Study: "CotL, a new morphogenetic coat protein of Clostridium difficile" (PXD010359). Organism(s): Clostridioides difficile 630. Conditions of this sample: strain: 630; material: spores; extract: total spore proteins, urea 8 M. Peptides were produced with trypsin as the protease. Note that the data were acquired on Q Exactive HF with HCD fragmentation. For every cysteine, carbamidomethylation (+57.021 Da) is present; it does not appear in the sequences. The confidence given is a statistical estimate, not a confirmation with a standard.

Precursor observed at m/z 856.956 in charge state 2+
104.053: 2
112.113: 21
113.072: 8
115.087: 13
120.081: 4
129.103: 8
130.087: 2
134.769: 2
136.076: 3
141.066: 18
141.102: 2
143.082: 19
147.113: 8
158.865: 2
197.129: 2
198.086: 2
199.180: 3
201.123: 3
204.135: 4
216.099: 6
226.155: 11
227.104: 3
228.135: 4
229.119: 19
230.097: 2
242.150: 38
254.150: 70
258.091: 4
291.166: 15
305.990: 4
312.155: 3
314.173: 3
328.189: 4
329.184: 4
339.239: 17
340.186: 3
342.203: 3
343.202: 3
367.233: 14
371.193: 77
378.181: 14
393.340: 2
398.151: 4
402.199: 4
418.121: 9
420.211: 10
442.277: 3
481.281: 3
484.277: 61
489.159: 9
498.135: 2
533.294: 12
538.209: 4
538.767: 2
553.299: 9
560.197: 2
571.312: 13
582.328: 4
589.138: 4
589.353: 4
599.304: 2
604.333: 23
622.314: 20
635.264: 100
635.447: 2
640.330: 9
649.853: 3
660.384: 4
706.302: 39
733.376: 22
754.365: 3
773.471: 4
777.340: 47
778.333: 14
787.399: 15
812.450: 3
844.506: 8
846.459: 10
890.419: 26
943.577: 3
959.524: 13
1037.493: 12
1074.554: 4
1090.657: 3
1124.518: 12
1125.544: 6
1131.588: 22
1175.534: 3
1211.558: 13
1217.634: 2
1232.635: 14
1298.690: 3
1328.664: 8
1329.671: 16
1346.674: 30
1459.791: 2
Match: [Delta:H(2)C(2)]-GGLINTGDLIEALESGK (0.90)
Cleavages seen: 15 of 16
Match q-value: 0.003
From protein: D-2-hydroxyacid dehydrogenase (NAD(+)) (ldhA, Q5U922)
Location: 238-254
Precursor neutral mass: 1711.897 Da
Stretches of unproven order: G1-G2
Assigned peaks: 113.072 a2; 129.103 y1-H2O; 130.087 y1-NH3; 141.066 b2; 147.113 y1; 204.135 y2; 226.155 a3; 254.150 b3; 291.166 y3; 314.173 internal IEA; 329.184 internal INT; 339.239 a4; 342.203 internal DLI; 367.233 b4; 402.199 y4-H2O; 420.211 y4; 481.281 b5; 533.294 y5; 582.328 b6; 604.333 y6; 622.314 b7-NH3; 733.376 y7; 754.365 b8; 846.459 y8; 959.524 y9; 1074.554 y10; 1131.588 y11; 1232.635 y12; 1328.664 y13-H2O; 1329.671 y13-NH3; 1346.674 y13; 1459.791 y14